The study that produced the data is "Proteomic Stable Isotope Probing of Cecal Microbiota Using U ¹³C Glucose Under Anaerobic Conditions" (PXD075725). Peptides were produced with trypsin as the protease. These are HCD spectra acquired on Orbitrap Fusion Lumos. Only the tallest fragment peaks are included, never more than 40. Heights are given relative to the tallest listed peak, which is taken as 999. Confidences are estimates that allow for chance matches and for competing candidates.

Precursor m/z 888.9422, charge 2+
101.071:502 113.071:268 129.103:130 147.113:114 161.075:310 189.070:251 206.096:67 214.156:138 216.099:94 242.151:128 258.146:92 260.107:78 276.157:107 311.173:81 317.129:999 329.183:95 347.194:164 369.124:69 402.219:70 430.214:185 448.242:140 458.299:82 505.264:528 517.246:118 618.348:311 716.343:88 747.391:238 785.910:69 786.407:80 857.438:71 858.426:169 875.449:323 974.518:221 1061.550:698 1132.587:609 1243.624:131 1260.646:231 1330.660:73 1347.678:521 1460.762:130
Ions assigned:
147.113	y1
276.157	y2
347.194	y3
448.242	y4
505.264	y5
618.348	y6
747.391	y7
875.449	y8
974.518	y9
1061.550	y10
1132.587	y11
1260.646	y12
1347.678	y13
1460.762	y14
189.070	b2
317.129	b3
430.214	b4
517.246	b5
716.343	b7
129.103	y1-H2O
258.146	y2-H2O
329.183	y3-H2O
857.438	y8-H2O
858.426	y8-NH3
1243.624	y12-NH3
1330.660	y13-NH3
785.910	y15-H2O 2+
786.407	y15-NH3 2+
161.075	a2
402.219	a4
214.156	int(QL-CO)
216.099	int(SQ)
242.151	int(QL)
260.107	int(MQ)
101.071	Imm-Q
Sequence: GMQLSQASVQELGTAEK
Match confidence: confident, 99%
PTMs: none; Formula: C73H125N21O28S; Calculated monoisotopic mass: 1775.8724 Da; Error: -1.4 ppm; Matched intensity: 94%; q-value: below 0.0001; Measured neutral mass: 1775.870 Da; Stretches of unproven order: G1-M2